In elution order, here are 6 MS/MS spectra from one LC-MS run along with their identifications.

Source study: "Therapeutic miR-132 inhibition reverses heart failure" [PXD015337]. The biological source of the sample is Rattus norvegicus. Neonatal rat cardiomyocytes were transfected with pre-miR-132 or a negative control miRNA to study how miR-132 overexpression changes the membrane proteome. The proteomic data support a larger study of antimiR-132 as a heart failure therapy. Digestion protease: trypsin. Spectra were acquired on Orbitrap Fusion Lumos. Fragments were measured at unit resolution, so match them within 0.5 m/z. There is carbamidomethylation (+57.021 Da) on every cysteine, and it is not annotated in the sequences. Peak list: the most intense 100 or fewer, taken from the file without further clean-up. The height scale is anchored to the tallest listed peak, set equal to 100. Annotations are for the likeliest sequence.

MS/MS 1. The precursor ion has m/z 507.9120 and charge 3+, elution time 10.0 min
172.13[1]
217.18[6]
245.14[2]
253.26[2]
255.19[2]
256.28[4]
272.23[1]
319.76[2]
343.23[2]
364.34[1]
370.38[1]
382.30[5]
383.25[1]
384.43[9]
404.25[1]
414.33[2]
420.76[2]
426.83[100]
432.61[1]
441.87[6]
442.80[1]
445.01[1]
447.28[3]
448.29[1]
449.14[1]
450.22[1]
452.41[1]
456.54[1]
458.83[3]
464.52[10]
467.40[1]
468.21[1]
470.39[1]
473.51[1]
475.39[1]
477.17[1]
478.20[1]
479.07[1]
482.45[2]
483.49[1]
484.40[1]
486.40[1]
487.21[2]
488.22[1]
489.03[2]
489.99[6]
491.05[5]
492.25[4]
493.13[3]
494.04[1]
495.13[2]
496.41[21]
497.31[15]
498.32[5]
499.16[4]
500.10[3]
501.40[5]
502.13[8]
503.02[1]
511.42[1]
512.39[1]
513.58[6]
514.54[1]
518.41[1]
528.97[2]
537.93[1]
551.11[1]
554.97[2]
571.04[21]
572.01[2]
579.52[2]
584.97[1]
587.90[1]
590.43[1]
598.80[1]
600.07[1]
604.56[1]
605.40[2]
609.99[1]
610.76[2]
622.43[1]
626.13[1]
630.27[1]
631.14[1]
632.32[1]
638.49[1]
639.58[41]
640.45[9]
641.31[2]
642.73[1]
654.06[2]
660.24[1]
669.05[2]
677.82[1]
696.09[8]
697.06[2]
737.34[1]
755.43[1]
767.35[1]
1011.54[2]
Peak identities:
256.28,y5^2
513.58,y9^2
571.04,y10^2 +D
639.58,y11^2 +H
426.83,y11^3
696.09,y12^2 +L
464.52,y12^3
382.30,b3 +MLH
384.43,b6^2 +DNR
441.87,b7^2 +D
447.28,y8-H2O^2
217.18,a2
502.13,p-H2O^3
383.25,b3 iso1
Proposed sequence: MLHDNRDEPAAPR
Reliability: 99%
Modifications: none | Precursor mass error: -0.8 ppm | Explained intensity: 56% | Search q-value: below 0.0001 | Protein match: PDZ and LIM domain protein 3 (Pdlim3, Q66HS7) | Observed mass: 1520.714 Da

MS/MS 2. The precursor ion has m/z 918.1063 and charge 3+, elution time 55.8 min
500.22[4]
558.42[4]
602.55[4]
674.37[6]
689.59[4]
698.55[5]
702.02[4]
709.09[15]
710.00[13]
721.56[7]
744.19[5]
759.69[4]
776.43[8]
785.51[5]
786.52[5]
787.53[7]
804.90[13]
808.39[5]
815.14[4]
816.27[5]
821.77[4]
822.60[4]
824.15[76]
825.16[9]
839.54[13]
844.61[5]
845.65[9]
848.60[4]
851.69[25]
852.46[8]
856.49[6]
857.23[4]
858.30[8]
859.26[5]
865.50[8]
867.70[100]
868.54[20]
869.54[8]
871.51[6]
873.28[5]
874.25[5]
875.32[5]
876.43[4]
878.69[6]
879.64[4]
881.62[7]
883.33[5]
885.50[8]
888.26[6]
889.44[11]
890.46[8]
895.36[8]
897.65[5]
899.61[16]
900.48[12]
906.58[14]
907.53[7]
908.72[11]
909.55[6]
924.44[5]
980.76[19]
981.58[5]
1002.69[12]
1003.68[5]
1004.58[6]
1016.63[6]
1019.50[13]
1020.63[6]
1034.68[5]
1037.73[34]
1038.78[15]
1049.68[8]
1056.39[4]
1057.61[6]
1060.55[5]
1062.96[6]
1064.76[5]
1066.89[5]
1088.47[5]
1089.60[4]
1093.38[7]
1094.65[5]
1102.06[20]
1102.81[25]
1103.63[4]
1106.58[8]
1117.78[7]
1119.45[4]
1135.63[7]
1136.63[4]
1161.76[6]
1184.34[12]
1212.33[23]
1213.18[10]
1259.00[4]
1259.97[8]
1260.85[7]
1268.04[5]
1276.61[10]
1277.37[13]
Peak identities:
824.15,y15^2
867.70,y16^2 +S
980.76,y18^2 +LL
1037.73,y19^2 +N
1102.06,y20^2 +E
1212.33,y22^2 +GY
1276.61,y23^2 +E
851.69,y23^3
906.58,b8
1019.50,b9 +L
1106.58,b10 +S
889.44,b8-NH3
907.53,b8 iso1
1020.63,b9 iso1
Proposed sequence: AEEGYENLLSPSDM[+15.9949]THIKSDTLASK
Reliability: 95%
Modifications: oxidation on M14 | Precursor mass error: +2.2 ppm | Explained intensity: 37% | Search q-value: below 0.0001 | Protein match: Alpha-2-macroglobulin receptor-associated protein (Lrpap1, Q99068) | Observed mass: 2751.297 Da

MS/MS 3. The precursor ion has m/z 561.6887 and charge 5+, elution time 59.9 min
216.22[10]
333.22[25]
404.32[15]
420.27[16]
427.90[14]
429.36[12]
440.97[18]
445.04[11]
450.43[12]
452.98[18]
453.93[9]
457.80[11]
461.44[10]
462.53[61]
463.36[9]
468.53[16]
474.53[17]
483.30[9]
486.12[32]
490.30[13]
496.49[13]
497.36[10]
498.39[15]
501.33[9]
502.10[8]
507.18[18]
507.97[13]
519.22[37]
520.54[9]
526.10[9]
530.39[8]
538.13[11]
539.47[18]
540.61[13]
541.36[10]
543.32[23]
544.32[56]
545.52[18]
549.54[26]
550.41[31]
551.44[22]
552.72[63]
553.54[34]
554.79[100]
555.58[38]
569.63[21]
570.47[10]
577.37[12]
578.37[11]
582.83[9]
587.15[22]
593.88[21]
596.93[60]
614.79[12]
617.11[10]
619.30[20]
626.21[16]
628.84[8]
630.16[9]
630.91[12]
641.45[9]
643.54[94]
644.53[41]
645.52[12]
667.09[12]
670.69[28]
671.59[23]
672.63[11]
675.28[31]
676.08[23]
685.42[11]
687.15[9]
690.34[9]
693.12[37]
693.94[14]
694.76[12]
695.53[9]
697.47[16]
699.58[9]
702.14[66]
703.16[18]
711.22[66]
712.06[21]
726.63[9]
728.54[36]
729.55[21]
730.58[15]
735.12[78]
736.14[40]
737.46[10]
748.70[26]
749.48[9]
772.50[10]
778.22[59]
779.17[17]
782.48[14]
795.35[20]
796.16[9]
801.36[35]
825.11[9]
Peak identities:
333.22,y3 +TGR
404.32,y4 +A
675.28,y13^2
711.22,y14^2 +A
519.22,b4
643.54,b10^2
693.12,b11^2 +V
728.54,b12^2 +A
486.12,b12^3
778.22,b13^2 +V
Proposed sequence: KTCEEHQLCVVAVLPHILDTGATGR
Reliability: 98%
Modifications: only the fixed ones | Precursor mass error: -1.4 ppm | Explained intensity: 20% | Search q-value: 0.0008 | Protein match: Protein disulfide-isomerase A6 (Pdia6, Q63081) | Observed mass: 2803.407 Da

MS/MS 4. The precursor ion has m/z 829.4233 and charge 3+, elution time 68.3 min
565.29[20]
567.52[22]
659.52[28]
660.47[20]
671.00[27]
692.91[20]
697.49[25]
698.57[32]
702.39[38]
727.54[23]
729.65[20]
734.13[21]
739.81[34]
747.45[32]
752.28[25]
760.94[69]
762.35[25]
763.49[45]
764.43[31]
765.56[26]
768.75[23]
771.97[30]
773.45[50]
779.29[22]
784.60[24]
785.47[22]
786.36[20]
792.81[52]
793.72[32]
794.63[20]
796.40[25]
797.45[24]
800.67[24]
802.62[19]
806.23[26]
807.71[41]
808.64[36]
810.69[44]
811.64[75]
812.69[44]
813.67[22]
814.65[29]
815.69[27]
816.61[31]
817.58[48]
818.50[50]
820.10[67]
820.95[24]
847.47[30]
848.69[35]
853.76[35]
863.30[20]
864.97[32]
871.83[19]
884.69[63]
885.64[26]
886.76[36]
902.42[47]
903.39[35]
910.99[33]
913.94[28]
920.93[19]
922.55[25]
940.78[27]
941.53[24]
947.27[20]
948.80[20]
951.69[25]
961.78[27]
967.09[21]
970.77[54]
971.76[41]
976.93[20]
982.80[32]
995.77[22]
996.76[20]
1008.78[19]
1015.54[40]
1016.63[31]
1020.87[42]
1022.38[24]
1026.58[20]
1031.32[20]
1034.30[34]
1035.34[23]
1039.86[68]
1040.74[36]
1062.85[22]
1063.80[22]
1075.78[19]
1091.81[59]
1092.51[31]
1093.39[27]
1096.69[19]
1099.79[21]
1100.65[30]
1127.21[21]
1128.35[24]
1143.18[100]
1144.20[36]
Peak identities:
565.29,y4
702.39,y5 +H
902.42,y7 +EA
1015.54,y8 +I
800.67,y13^2
961.78,b16^2
1099.79,b18^2 +FE
773.45,y6 or b6
903.39,y7 iso1
1016.63,y8 iso1
Proposed sequence: RMEKDLNELQTLIEAHFENR
Reliability: 99%
Modifications: none | Precursor mass error: +3.9 ppm | Explained intensity: 11% | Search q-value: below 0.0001 | Protein match: Troponin T, cardiac muscle (Tnnt2, P50753) | Observed mass: 2485.248 Da

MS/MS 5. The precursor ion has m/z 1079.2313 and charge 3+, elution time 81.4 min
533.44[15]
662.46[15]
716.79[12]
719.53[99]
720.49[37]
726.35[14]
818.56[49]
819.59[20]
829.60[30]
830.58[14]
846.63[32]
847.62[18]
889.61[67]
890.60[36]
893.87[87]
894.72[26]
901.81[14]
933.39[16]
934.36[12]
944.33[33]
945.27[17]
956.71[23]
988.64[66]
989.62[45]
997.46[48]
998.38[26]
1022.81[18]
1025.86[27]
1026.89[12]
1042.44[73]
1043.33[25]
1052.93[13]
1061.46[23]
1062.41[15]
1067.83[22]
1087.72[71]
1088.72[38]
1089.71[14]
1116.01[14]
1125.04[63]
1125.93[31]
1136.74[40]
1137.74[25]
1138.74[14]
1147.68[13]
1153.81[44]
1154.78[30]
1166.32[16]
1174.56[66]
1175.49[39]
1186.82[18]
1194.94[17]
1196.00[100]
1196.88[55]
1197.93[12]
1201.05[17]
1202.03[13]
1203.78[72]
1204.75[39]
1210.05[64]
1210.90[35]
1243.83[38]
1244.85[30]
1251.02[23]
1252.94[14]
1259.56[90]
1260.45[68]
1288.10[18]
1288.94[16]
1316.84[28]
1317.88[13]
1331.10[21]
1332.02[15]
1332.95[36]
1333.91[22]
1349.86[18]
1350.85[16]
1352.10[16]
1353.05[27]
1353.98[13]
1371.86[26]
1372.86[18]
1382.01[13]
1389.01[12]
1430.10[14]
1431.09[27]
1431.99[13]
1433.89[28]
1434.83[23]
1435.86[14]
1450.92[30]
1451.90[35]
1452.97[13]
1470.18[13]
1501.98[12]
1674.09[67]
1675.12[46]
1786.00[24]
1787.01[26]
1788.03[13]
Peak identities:
533.44,y5
662.46,y6 +E
719.53,y7 +G
818.56,y8 +V
889.61,y9 +A
988.64,y10 +V
1087.72,y11 +V
1186.82,y12 +V
1243.83,y13 +G
1371.86,y15 +GA
1786.00,y19
893.87,y19^2
944.33,y20^2 +T
1042.44,y22^2 +PV
1196.00,y25^2 +PPL
846.63,b7
1153.81,b10 +PPL
1349.86,b12 +PV
1450.92,b13 +T
726.35,b13^2
933.39,b17^2
997.46,b19^2 +GA
1025.86,b20^2 +G
1125.04,b22^2 +VV
1174.56,b23^2 +V
1210.05,b24^2 +A
1259.56,b25^2 +V
1288.10,b26^2 +G
829.60,b7-NH3
1136.74,b10-NH3
1433.89,b13-NH3
720.49,y7 iso1
819.59,y8 iso1
830.58,b7-NH3 iso1
847.62,b7 iso1
890.60,y9 iso1
989.62,y10 iso1
1088.72,y11 iso1
1137.74,b10-NH3 iso1
1154.78,b10 iso1
1244.85,y13 iso1
1350.85,b12 iso1
1372.86,y15 iso1
1434.83,b13-NH3 iso1
1787.01,y19 iso1
Proposed sequence: QGLYDRLPPLPVTPGMEGAGVVVAVGEGVSDR
Reliability: 99%
Modifications: none | Precursor mass error: +0.4 ppm | Explained intensity: 59% | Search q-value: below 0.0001 | Protein match: Synaptic vesicle membrane protein VAT-1 homolog (Vat1, Q3MIE4) | Observed mass: 3234.672 Da

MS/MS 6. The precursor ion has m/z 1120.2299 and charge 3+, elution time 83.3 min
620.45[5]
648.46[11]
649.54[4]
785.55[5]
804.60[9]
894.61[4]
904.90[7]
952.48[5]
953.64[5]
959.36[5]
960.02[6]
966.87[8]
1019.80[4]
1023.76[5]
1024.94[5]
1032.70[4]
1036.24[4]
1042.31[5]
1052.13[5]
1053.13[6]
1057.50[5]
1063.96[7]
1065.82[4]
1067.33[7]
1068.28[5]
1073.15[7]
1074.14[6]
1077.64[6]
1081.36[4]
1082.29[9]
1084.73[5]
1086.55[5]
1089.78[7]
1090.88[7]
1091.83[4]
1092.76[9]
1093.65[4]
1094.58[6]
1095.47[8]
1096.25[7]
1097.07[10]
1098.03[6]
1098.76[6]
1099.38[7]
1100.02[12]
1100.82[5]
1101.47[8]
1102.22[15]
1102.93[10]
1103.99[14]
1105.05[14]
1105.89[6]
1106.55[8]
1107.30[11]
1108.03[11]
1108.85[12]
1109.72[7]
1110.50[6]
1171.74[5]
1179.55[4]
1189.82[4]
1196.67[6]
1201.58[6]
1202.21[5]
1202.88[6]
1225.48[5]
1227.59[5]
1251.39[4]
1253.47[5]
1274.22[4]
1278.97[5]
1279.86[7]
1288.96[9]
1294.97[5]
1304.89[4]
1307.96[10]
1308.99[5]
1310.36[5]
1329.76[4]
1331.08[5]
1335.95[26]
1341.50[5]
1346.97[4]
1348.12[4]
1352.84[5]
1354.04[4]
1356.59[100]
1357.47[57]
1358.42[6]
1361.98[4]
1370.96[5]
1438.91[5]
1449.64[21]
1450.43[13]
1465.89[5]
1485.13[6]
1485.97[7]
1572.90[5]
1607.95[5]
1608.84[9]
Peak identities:
1307.96,y25^2
1356.59,y26^2 +P
1449.64,y27^2 +W
966.87,y27^3
648.46,b6
649.54,b6 iso1
Proposed sequence: AVGYAWPGPFSLADSSPWVHITLGDGSTLQTK
Reliability: 90%
Modifications: none | Precursor mass error: +0.3 ppm | Explained intensity: 19% | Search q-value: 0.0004 | Protein match: Ubiquinone biosynthesis monooxygenase COQ6, mitochondrial (Coq6, Q68FU7) | Observed mass: 3357.668 Da